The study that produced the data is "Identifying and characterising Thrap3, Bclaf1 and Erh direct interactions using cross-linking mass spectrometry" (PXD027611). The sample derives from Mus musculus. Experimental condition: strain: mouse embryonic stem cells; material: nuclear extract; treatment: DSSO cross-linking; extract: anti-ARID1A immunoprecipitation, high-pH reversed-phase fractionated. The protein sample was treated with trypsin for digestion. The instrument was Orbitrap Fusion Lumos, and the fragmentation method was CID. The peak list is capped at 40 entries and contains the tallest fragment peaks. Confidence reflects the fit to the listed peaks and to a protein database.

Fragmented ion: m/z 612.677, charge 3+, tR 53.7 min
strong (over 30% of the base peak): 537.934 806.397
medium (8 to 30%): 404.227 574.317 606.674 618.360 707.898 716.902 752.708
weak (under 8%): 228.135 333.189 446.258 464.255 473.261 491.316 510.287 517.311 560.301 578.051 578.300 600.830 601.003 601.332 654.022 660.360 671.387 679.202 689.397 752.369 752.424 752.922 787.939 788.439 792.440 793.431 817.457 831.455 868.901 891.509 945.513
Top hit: AQLHSLAAVQQATIAASR, probability 99%
Modifications: none
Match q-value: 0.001
Termini: one end was not made by the enzyme
Fragment assignments:
- y6, 618.360
- y4, 404.227
- precursor-H2O³⁺, 606.674
- b11²⁺, 574.317
- b14²⁺, 716.902
- b14-H2O²⁺, 707.898
- y7, 689.397
- b15²⁺ M+1, 752.922
- b15²⁺, 752.424
- y5, 517.311
- y8, 817.457
- b9, 891.509
- b10²⁺, 510.287
- y3, 333.189
- b13²⁺, 660.360
- y6-NH3, 601.332
- b16²⁺ M+1, 788.439
- b9²⁺, 446.258
- y9²⁺, 473.261
- VQ internal, 228.135
- b16²⁺, 787.939
- b8, 792.440
- y9, 945.513
- b12-H2O²⁺, 600.830
- y7-H2O, 671.387
- b17²⁺, 831.455
- y9-H2O²⁺, 464.255